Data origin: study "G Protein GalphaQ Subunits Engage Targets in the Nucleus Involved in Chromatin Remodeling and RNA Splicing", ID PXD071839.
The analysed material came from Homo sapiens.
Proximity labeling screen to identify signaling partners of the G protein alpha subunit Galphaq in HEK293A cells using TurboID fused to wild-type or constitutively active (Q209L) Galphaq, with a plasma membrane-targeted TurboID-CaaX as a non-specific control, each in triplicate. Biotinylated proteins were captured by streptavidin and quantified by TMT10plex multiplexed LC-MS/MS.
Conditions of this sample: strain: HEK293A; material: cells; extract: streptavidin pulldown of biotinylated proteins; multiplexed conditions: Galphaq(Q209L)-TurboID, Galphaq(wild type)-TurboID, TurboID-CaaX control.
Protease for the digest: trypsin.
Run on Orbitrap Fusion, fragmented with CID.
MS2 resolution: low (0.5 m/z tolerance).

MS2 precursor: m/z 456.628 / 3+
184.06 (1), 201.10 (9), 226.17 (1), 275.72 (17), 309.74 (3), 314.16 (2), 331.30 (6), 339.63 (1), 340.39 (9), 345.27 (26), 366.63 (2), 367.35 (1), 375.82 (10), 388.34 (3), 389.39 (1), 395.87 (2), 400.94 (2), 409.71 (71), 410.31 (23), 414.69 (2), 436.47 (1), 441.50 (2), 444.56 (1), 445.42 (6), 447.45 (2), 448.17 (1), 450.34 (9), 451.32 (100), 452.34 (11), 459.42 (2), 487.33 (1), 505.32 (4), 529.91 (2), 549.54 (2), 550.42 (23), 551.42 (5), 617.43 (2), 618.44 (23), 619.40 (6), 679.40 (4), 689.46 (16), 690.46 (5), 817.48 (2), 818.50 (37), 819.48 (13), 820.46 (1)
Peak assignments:
451.32 → y1
409.71 → b5 2+
818.50 → b5
345.27 → b4 2+
618.44 → b3
550.42 → y2
275.72 → y2 2+
689.46 → b4
819.48 → b5 M+1
452.34 → y1 M+1
375.82 → y4 2+
450.34 → b6-H2O 2+
340.39 → y3 2+
619.40 → b3 M+1
551.42 → y2 M+1
690.46 → b4 M+1
505.32 → b2
679.40 → y3
309.74 → b3 2+
400.94 → b5-H2O 2+
Leading candidate: (+304.21)-VTIAEVK(+304.21) (confidence 98%)
PTMs: a TMTpro tag on the N-terminus and a TMTpro tag on K7
Monoisotopic mass: 1366.8681 Da
Intensity explained: 83%
Cleavages seen: 5 of 6
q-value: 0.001
Neutral mass: 1366.862 Da
Residues the ladder does not order: V1-T2